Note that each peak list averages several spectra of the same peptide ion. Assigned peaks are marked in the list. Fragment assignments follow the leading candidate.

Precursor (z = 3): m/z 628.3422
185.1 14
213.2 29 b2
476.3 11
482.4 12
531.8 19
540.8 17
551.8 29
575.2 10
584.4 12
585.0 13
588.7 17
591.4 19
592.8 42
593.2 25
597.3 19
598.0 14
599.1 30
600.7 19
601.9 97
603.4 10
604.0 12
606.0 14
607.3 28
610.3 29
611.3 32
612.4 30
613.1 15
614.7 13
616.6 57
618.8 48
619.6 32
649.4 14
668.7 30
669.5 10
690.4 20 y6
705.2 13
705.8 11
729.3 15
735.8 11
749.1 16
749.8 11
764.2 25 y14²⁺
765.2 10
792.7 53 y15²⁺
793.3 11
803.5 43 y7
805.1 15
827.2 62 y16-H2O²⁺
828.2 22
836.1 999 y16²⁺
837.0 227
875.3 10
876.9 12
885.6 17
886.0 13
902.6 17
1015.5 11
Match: LVSGGTDTHLVLVDLTDK [0.99]
Mods: none
Share of listed intensity explained: 50%
Bonds covered: 5 of 17
Organism: Schizosaccharomyces pombe

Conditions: The sample was sourced from Schizosaccharomyces pombe. Fragment ions were generated by CID. Fragment masses are of low resolution, good to about 0.5 m/z.